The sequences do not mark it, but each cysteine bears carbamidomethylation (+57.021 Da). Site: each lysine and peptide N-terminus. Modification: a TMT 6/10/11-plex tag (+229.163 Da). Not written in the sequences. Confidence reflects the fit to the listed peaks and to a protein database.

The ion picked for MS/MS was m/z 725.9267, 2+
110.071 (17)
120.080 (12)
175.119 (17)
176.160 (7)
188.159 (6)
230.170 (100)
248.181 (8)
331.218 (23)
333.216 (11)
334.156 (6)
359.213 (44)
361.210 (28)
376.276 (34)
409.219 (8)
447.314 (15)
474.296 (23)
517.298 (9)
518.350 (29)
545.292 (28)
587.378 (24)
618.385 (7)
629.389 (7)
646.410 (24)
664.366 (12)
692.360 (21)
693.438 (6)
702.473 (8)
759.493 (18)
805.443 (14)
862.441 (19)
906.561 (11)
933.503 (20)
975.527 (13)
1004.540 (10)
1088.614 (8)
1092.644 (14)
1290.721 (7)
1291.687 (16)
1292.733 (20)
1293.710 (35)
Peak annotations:
Imm-F	120.080
intact tag	230.170
a1	331.218
int WF	334.156
b1	359.213
y1	376.276
y2	447.314
a2	517.298
y3	518.350
b2	545.292
y4	646.410
a3	664.366
b3	692.360
y5	759.493
b4	805.443
y6	906.561
b5	933.503
b6	1004.540
y7	1092.644
Candidate: EWFLQAAK - almost certain
Modifications: only the fixed ones; Formula: C64[13C]8H109N13[15N]2O16; Bond coverage: 7 of 7; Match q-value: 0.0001; Species: Rattus norvegicus; Measured neutral mass: 1449.839 Da; Order taken from the database: none

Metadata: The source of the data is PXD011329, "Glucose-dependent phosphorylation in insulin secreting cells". Sample source (organism): Rattus norvegicus. Recorded for this sample: strain: INS-1E; material: cell lysate; medium: Krebs-Ringer bicarbonate HEPES buffer; multiplexed conditions: high glucose 16.7 mM and low glucose 2.5 mM at 5, 30 and 60 min. Digestion enzyme: trypsin. Analysis was carried out on LTQ Orbitrap Elite.